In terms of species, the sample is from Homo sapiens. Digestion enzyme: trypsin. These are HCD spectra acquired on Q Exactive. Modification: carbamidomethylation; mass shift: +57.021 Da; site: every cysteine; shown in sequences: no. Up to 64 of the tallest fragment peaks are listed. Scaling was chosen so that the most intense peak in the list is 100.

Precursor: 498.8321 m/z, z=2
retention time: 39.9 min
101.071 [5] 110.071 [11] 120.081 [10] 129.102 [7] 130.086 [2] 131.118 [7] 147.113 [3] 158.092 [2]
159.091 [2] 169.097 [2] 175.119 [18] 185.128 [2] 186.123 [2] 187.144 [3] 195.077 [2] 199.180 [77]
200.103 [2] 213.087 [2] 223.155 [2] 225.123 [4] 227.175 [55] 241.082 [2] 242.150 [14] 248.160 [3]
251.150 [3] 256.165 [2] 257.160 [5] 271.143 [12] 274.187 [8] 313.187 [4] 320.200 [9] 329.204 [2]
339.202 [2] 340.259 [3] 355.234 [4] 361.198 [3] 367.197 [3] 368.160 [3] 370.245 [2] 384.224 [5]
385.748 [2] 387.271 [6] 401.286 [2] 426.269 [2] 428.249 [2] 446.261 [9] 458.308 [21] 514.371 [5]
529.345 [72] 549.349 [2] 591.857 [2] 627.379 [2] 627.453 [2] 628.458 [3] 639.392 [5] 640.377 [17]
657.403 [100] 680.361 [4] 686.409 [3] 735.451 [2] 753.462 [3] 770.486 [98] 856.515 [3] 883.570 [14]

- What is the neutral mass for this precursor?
  With 1.00728 as the proton mass, (m/z − 1.00728) × 2 = 995.650 Da.

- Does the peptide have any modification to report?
  No reportable modification.

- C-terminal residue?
  Arginine, R.

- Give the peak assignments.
  175.119 -> y1 +R | 274.187 -> y2 +V | 387.271 -> y3 +I | 458.308 -> y4 +A | 529.345 -> y5 +A | 657.403 -> y6 +Q | 329.204 -> y6 2+ | 770.486 -> y7 +I | 385.748 -> y7 2+ | 883.570 -> y8 +L | 227.175 -> b2 +LL | 340.259 -> b3 +I | 158.092 -> y1-NH3 | 257.160 -> y2-NH3 | 370.245 -> y3-NH3 | 640.377 -> y6-NH3 | 753.462 -> y7-NH3 | 199.180 -> a2 | 185.128 -> int(AI) | 200.103 -> int(QA) | 242.150 -> int(IQ) | 256.165 -> int(AAI) | 313.187 -> int(IQA) | 355.234 -> int(LIQ) | 384.224 -> int(IQAA) | 426.269 -> int(LIQA) | 101.071 -> Imm-Q

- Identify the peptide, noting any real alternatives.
  LLIQAAIVR - confident

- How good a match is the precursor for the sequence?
  By calculation the m/z is 498.8319, which means an error of +0.5 ppm.